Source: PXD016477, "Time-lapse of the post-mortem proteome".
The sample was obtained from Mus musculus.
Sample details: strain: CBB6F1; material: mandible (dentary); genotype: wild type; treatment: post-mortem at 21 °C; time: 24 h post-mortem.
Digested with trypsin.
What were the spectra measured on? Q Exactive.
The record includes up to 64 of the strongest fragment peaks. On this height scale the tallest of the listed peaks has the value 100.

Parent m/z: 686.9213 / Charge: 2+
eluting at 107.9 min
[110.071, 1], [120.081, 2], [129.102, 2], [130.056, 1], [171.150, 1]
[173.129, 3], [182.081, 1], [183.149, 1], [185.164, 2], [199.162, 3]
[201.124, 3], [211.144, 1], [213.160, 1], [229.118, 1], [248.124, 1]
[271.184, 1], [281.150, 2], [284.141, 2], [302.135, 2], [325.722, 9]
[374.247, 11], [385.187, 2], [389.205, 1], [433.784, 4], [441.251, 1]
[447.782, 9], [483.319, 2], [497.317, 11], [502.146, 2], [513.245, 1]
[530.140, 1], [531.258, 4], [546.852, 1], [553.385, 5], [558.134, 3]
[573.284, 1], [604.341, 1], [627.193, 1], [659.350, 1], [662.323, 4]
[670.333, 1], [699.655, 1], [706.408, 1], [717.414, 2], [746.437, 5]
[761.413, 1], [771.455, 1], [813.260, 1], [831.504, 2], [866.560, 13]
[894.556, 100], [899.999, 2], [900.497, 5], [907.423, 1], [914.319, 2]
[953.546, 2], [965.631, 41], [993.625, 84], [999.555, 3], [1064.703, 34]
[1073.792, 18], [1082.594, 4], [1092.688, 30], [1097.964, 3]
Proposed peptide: ILRVAPPFVVVY
Assignment confidence: confident
Alternatives: none
Modifications: none
Elemental formula: C69H109N15O14
Theoretical neutral mass: 1371.8278 Da
Mass error: +0.1 ppm
Cleavages seen: 7 of 11
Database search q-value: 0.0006
Protein match: Cytochrome b-c1 complex subunit 8 (Uqcrq, Q9CQ69)
Protein positions: 46-57
Measured neutral mass: 1371.828 Da
Labelled peaks: y1 +Y 182.081; y2 +V 281.150; b5 553.385; b6++ +P 325.722; b7++ +P 374.247; b8 +F 894.556; b8++ 447.782; b9 +V 993.625; b9++ 497.317; b10 +V 1092.688; b10++ 546.852; a8 866.560; a9 965.631; a10 1064.703; internal PPFV 441.251; Imm-F 120.081